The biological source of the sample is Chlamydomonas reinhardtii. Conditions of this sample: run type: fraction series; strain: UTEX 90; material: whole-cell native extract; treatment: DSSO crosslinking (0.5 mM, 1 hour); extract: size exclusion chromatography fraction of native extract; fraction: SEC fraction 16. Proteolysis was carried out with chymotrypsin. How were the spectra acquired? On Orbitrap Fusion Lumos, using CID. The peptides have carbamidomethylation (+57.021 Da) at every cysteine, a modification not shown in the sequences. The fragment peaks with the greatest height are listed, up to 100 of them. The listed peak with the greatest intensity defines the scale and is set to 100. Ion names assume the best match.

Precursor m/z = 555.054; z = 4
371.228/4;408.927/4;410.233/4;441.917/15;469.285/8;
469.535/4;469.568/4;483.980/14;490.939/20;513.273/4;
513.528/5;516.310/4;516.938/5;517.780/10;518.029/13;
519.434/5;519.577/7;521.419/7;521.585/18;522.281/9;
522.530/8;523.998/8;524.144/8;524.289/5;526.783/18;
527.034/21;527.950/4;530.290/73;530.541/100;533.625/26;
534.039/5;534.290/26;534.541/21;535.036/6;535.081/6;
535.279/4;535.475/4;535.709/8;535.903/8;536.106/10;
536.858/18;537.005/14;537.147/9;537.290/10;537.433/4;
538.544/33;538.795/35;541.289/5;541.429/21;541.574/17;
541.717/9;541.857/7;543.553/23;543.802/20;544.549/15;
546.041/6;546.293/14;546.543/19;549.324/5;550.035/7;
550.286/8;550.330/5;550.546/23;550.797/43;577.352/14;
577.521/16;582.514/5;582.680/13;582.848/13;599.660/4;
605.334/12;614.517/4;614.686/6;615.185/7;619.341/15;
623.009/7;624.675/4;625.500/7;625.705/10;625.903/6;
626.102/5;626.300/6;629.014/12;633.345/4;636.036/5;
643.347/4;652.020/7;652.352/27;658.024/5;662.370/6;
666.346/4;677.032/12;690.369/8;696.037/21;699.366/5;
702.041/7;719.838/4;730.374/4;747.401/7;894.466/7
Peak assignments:
- y7, 619.34
- y8, 747.40
- y9, 894.47
- y15 3+, 516.94
- b10 2+, 549.32
- b12 2+, 662.37
- b12 3+, 441.92
- b13 3+, 490.94
- b14 3+, 533.63
- b16 3+, 605.33
- b17 3+, 629.01
- b18 3+, 658.02
- b19 3+, 677.03
- b20 3+, 696.04
- y8-NH3, 730.37
- p-H2O 4+, 550.55
- p-NH3 4+, 550.80
Call: GGRNKRRGSKPEFQSKASGGL
Conf.: secure
Modified residues: none | Calculated monoisotopic mass: 2216.1886 Da | Share of listed intensity explained: 20% | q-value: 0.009 | Protein match: Small ribosomal subunit protein eS19 (CHLRE_02g106600v5, A8I403) | Residues: 83-103 | Taxon: Chlamydomonas reinhardtii | Order not fixed by the main ion series: G1-R6, R7-K10, P11-E12, S15-K16